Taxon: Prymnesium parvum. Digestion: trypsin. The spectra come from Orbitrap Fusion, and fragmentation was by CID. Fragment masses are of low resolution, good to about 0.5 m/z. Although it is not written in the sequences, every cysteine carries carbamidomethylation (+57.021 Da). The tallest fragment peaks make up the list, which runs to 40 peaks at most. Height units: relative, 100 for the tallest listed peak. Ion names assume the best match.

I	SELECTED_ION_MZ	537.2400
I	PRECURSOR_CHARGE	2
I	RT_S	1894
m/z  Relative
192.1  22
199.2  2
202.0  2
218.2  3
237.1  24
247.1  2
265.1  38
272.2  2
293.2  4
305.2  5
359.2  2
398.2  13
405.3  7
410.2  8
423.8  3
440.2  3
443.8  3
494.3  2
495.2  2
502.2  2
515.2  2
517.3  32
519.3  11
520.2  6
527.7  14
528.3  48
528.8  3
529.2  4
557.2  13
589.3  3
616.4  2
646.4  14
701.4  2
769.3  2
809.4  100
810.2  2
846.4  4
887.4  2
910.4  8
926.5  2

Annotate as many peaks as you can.
305.2 [y3 +TGK], 517.3 [y5 +PD], 646.4 [y6 +E], 809.4 [y7 +Y], 405.3 [y7++], 910.4 [y8 +T], 265.1 [b2 +YT], 557.2 [b4 +YE], 769.3 [b6 +PD], 247.1 [b2-H2O], 410.2 [b3-H2O], 237.1 [a2], 528.3 [precursor-H2O++]

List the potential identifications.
{"YTYEPDTGK": "high, 99%"}

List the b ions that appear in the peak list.
b2, b4 and b6.

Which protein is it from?
PSI domain-containing protein (AB1Y20_002843, A0AB34JA34), residues 1451 to 1459.